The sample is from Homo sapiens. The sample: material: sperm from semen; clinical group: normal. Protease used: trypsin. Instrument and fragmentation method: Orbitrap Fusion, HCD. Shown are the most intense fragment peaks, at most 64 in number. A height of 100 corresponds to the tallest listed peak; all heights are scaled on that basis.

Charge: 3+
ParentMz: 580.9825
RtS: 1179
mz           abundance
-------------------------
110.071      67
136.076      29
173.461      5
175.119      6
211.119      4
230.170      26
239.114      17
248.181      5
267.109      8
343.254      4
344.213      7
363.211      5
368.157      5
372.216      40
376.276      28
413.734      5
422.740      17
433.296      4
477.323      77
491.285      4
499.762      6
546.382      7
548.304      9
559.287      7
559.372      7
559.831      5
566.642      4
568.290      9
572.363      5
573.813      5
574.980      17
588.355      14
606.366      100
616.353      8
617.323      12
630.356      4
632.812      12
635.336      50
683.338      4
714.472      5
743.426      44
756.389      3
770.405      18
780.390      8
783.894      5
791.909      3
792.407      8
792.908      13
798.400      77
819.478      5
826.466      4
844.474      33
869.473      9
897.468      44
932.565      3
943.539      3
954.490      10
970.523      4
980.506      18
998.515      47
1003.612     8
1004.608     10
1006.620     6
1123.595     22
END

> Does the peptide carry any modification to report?
Reportable modification: yes; a TMT 6/10/11-plex tag on the N-terminus and a TMT 6/10/11-plex tag on K11.

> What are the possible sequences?
[TMT6plex]-NFGSYVTHETK[TMT6plex]
Estimated probability: 99%

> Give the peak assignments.
376.276  y1
477.323  y2
606.366  y3
743.426  y4
372.216  y4(2+)
844.474  y5
422.740  y5(2+)
943.539  y6
344.213  b1
491.285  b2
548.304  b3
635.336  b4
798.400  b5
897.468  b6
998.515  b7
568.290  b8(2+)
632.812  b9(2+)
683.338  b10(2+)
588.355  y3-H2O
363.211  y4-H2O(2+)
826.466  y5-H2O
413.734  y5-H2O(2+)
617.323  b4-H2O
780.390  b5-H2O
980.506  b7-H2O
559.287  b8-H2O(2+)
770.405  a5
869.473  a6
970.523  a7
574.980  precursor-H2O(3+)
211.119  internal TH-CO
239.114  internal TH
267.109  internal HE
368.157  internal THE
110.071  H immonium
136.076  Y immonium
230.170  whole tag

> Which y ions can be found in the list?
y1, y2, y3, y4, y5 and y6.

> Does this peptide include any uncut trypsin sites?
Missed sites: 0.

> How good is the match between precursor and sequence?
Calculated m/z: 580.9822; error: +0.5 ppm.